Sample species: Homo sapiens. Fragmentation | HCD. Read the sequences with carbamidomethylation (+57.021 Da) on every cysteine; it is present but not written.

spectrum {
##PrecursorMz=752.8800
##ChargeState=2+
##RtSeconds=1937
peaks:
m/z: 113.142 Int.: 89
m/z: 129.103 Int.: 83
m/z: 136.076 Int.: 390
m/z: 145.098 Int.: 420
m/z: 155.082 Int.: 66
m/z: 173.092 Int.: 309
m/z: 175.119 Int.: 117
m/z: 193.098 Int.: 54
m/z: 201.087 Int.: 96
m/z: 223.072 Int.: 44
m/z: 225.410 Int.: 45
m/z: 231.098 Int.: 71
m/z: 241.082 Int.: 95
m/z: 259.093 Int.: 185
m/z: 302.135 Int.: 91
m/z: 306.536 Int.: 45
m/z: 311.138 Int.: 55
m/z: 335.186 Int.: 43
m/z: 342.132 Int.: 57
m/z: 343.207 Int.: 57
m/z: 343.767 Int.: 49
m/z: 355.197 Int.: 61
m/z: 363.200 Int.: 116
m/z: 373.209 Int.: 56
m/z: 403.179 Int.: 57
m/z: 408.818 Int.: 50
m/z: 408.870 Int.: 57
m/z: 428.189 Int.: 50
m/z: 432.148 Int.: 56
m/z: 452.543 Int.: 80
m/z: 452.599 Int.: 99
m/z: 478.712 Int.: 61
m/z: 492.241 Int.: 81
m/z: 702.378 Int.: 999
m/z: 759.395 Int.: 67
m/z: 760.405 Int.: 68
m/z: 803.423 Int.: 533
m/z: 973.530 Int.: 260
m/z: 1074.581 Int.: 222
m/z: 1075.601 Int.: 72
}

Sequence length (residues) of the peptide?
A total of 14 residues.

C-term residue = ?
Arginine, R.

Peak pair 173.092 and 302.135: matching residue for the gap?
Peak-to-peak difference 129.043; matches glutamate (E), residue mass 129.043.

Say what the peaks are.
y1 +R = 175.12, y3 +TS = 363.20, y4 +E = 492.24, y6 +PL = 702.38, y7 +T = 803.42, y9 +GL = 973.53, y10 +T = 1074.58, b2 +TA = 173.09, b3 +E = 302.14, b2-H2O = 155.08, a2 = 145.10, int(AE) = 201.09, int(ET) = 231.10, int(EE-H2O) = 241.08, int(EE) = 259.09, int(TGLT) = 373.21

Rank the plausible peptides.
TAEETGLTPLETSR
Confidence in the match: 0.99
Could also be: -

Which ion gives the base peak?
The peak at m/z 702.378 is the ion y6, which here means the last 6 residues (PLETSR), charge 1+.

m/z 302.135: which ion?
Peak m/z 302.135 -> b3: the first 3 residues (TAE), charge 1+.

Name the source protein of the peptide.
Cell division cycle protein 16 homolog (CDC16, Q13042), residues 574 to 587.